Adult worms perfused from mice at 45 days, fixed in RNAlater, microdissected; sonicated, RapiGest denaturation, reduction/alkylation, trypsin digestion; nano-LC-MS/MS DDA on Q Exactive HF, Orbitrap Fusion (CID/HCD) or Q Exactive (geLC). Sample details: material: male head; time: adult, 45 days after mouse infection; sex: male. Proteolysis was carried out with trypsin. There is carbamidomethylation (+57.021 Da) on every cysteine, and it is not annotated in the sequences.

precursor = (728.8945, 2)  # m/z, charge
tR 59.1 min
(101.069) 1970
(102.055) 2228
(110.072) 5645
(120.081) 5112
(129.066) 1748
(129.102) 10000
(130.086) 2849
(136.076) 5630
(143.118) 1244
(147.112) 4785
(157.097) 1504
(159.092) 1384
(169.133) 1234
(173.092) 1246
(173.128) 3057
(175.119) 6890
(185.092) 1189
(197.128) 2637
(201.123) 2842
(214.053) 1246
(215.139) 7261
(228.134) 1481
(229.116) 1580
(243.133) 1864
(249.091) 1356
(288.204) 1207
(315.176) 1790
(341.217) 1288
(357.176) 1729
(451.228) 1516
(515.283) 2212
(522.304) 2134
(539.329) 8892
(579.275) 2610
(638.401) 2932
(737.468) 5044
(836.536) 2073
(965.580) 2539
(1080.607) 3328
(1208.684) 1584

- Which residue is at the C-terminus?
  R = arginine.

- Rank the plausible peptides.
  {"TM(+15.99)KDEVVVPPGLR": "99%"}

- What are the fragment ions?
  y1 175.119
y2 288.204
y5 539.329
y6 638.401
y7 737.468
y8 836.536
y9 965.580
y10 1080.607
b2 249.091
y5-NH3 522.304
b2-CH4SO 185.092
E immonium 102.055